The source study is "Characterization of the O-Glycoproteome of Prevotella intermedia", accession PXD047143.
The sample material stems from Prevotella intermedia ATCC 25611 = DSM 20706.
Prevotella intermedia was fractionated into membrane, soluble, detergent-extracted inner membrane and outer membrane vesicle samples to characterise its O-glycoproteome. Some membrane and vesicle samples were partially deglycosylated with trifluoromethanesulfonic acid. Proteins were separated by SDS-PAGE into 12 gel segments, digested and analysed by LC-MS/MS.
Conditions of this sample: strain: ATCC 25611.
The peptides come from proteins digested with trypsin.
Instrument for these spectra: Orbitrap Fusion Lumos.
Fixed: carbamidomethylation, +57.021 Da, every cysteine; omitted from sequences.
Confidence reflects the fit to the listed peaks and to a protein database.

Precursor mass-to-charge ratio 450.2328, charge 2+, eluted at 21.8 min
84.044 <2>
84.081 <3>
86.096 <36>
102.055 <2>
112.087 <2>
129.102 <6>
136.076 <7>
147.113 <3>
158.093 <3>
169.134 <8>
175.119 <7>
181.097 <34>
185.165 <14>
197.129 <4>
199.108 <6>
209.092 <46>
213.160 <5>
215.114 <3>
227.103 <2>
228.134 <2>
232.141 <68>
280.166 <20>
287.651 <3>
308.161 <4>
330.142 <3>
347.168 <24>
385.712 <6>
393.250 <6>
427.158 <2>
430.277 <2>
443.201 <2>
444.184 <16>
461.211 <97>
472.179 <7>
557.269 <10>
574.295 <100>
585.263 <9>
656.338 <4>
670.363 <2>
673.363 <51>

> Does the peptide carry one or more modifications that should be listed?
No, nothing to report.

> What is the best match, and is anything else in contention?
EPVLNDGR [0.99]

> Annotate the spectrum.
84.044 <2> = Imm-E-H2O
84.081 <3> = ?
86.096 <36> = Imm-L/I
102.055 <2> = a1
112.087 <2> = Imm-R-NH3
129.102 <6> = ?
136.076 <7> = ?
147.113 <3> = ?
158.093 <3> = y1-NH3
169.134 <8> = internal-PV-CO
175.119 <7> = y1
181.097 <34> = ?
185.165 <14> = internal-VL-CO
197.129 <4> = internal-PV
199.108 <6> = a2
209.092 <46> = b2-H2O
213.160 <5> = internal-VL
215.114 <3> = y2-NH3
227.103 <2> = b2
228.134 <2> = internal-LN
232.141 <68> = y2
280.166 <20> = ?
287.651 <3> = y5++
308.161 <4> = b3-H2O
330.142 <3> = y3-NH3
347.168 <24> = y3
385.712 <6> = y7++
393.250 <6> = ?
427.158 <2> = ?
430.277 <2> = ?
443.201 <2> = y4-H2O
444.184 <16> = y4-NH3
461.211 <97> = y4
472.179 <7> = ?
557.269 <10> = y5-NH3
574.295 <100> = y5
585.263 <9> = ?
656.338 <4> = y6-NH3
670.363 <2> = ?
673.363 <51> = y6

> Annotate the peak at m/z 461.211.
Ion y4 is the peak at m/z 461.211: the last 4 residues (NDGR), charge 1+.

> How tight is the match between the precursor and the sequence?
theoretical_mz=450.2327; error=+0.2 ppm.

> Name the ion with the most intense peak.
m/z 574.295 represents y5, namely the last 5 residues (LNDGR), charge 1+.

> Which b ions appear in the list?
b2.